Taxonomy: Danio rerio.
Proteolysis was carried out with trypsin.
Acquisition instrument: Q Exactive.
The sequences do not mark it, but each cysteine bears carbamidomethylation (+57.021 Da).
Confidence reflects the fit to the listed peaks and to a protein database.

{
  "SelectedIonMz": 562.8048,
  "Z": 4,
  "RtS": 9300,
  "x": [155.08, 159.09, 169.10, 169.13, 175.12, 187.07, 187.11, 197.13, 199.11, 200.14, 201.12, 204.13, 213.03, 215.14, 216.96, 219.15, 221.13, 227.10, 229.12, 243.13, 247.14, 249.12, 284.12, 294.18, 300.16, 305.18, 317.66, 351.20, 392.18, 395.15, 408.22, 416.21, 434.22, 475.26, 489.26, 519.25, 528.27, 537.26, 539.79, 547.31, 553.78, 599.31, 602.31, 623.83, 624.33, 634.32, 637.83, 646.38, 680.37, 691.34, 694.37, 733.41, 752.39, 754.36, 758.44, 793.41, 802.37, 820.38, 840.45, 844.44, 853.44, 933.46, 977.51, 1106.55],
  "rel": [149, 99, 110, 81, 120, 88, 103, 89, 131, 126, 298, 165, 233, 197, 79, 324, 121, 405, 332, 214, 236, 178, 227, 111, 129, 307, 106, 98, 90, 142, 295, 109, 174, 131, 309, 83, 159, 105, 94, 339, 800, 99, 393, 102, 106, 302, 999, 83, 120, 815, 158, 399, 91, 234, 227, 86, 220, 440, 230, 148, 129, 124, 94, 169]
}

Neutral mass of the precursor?
Applying (m/z − 1.00728) × 4 yields 2247.190 Da.

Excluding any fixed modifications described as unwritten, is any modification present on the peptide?
No, there is none to report.

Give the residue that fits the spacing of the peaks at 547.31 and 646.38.
Here the gap is 99.07, a match for valine (V) with its residue mass of 99.07.

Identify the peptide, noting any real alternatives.
RLEAELGAHEPAIQSVLETGK - 0.99

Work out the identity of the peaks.
m/z 204.13: y2
m/z 305.18: y3
m/z 434.22: y4
m/z 547.31: y5
m/z 646.38: y6
m/z 733.41: y7
m/z 599.31: b5
m/z 300.16: b5²⁺
m/z 840.45: b8
m/z 977.51: b9
m/z 489.26: b9²⁺
m/z 1106.55: b10
m/z 553.78: b10²⁺
m/z 602.31: b11²⁺
m/z 637.83: b12²⁺
m/z 694.37: b13²⁺
m/z 187.11: y2-NH3
m/z 416.21: y4-H2O
m/z 844.44: y8-NH3
m/z 752.39: b7-NH3
m/z 793.41: b15-NH3²⁺
m/z 169.10: int PA
m/z 199.11: int EP-CO
m/z 215.14: int LE-CO
m/z 227.10: int EP
m/z 243.13: int LE

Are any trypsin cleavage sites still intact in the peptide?
Missed after R1; count 1.